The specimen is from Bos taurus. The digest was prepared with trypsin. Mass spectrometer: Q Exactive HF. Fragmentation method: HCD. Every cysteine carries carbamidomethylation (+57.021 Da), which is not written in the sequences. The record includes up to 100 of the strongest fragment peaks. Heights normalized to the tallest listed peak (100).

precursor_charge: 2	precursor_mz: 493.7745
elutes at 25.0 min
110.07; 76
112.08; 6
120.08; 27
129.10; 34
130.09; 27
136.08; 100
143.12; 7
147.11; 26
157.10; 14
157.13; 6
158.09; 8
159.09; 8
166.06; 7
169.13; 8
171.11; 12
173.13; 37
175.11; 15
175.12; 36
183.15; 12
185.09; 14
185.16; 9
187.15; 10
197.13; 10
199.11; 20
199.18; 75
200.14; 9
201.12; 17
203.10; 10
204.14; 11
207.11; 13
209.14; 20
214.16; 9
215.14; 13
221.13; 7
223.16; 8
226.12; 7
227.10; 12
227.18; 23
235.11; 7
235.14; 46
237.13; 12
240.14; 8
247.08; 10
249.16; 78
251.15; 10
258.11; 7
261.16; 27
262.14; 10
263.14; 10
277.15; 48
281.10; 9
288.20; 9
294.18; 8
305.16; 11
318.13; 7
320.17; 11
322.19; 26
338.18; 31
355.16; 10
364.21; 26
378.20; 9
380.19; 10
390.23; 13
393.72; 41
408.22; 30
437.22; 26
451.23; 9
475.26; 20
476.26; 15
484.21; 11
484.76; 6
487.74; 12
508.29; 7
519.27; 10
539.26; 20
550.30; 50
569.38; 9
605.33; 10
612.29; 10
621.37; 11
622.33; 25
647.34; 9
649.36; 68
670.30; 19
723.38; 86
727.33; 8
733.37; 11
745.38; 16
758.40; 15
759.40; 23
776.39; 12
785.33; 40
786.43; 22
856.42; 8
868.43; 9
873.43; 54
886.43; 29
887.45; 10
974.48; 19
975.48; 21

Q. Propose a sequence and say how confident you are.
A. SLHVVEFR (prob. 99%)

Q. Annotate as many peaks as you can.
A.
imm H: 110.07
imm F: 120.08
y1-NH3: 158.09
a2: 173.13
y1: 175.12
b2: 201.12
y2-NH3: 305.16
b3-H2O: 320.17
y2: 322.19
b3: 338.18
y6^2: 393.72
y3: 451.23
y4: 550.30
b6-H2O: 647.34
y5: 649.36
y6: 786.43
Probably mixed in: TTDMMFGGK [z=2] - y1 147.11, b2 203.10, y2 204.14, y3 261.16, b3 318.13, y4 408.22, y5 539.26, y6 670.30, y7 785.33